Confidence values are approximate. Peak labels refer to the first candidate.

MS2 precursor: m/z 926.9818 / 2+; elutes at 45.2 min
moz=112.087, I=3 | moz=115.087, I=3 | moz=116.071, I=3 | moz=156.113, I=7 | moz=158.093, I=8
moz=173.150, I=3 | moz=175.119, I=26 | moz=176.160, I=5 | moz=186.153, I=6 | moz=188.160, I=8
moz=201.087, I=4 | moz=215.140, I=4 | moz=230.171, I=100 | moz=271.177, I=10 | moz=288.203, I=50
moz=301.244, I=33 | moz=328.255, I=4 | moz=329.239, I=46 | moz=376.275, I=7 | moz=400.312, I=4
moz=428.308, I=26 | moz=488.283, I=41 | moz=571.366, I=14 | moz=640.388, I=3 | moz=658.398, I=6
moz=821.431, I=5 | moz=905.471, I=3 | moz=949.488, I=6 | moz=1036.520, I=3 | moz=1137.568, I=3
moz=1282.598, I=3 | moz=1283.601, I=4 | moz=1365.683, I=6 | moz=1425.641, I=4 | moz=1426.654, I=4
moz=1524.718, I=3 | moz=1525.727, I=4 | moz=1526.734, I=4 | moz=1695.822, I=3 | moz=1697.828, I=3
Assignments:
y1 +R: 175.119
y2 +I: 288.203
y4 +AE: 488.283
y13: 1524.718
b1 +[TMT6plex]-V: 329.239
b2 +V: 428.308
b4 +ET: 658.398
b5 +M[Dioxidation]: 821.431
b6 +Q: 949.488
b7 +S: 1036.520
b8 +T: 1137.568
b10 +LD: 1365.683
y1-NH3: 158.093
y2-NH3: 271.177
b4-H2O: 640.388
a1: 301.244
a2: 400.312
int. AE: 201.087
int. TL: 215.140
imm R-NH3: 112.087
intact tag: 230.171
y13 13C: 1525.727
y13 13C2: 1526.734
Best candidate: [TMT6plex]-VVETM[Dioxidation]QSTLDAEIR
Confidence: 0.90
Calculated monoisotopic mass: 1851.9451 Da; Mass error: +2.1 ppm; Share of listed intensity explained: 83%; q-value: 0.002; Protein match: Myosin-8 (Myh8, P13542); Residues: 1596-1609; Organism: Mus musculus; Order not fixed by the main ion series: E3-T4, L9-D10, A11-E12

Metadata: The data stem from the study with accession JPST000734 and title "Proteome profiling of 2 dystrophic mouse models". The sample was taken from Mus musculus. The sample: strain: C57BL/6 background; material: tibialis anterior muscle; health: mixed: healthy and Duchenne muscular dystrophy models; time: 16 weeks of age; multiplexed genotypes: wild type, mdx, mdx52 (3 mice each); fraction: IEF fraction 41. Protease for the digest: trypsin. The fragmentation method was HCD, and the measurements were made on Q Exactive.